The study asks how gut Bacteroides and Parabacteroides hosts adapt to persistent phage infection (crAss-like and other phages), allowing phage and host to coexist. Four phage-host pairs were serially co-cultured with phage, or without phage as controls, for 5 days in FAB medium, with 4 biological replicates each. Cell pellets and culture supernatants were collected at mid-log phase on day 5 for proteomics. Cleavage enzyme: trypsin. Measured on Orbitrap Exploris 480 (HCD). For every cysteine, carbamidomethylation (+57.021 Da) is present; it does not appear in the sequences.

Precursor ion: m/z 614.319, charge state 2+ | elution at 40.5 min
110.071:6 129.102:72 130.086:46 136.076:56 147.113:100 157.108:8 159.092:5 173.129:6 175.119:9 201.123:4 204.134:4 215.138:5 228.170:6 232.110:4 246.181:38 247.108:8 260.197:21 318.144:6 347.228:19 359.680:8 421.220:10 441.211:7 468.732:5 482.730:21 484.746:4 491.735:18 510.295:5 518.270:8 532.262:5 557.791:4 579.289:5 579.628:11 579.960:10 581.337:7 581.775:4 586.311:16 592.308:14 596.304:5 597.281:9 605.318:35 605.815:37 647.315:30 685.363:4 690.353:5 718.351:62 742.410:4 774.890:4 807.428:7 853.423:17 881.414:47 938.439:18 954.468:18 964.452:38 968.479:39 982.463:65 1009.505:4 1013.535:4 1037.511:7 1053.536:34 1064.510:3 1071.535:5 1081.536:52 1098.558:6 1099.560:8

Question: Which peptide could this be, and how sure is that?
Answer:
  RYTPEAYTVK 99%

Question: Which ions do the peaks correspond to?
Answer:
* 129.10 = y1-H2O
* 130.09 = y1-NH3
* 136.08 = imm Y
* 147.11 = y1
* 173.13 = internal TV-CO
* 201.12 = internal TV
* 228.17 = y2-H2O
* 246.18 = y2
* 347.23 = y3
* 359.68 = b6 2+
* 421.22 = b3
* 441.21 = b7 2+
* 482.73 = b8-H2O 2+
* 491.74 = b8 2+
* 510.30 = y4
* 518.27 = b4
* 532.26 = b9-H2O 2+
* 605.32 = precursor-H2O 2+
* 605.82 = precursor-H2O 2+ 13C
* 647.32 = b5
* 690.35 = a6
* 718.35 = b6
* 807.43 = y7
* 853.42 = a7
* 881.41 = b7
* 954.47 = a8
* 964.45 = b8-H2O
* 982.46 = b8
* 1053.54 = a9
* 1064.51 = b9-NH3
* 1071.54 = y9
* 1081.54 = b9

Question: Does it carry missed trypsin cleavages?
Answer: The peptide has 1, after R1.

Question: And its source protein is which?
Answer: SusD family protein (BILFYP9_00768, A0A6N2RSD7, Bacteroides intestinalis), residues 356 to 365; it is shared, with other genes numbering 3.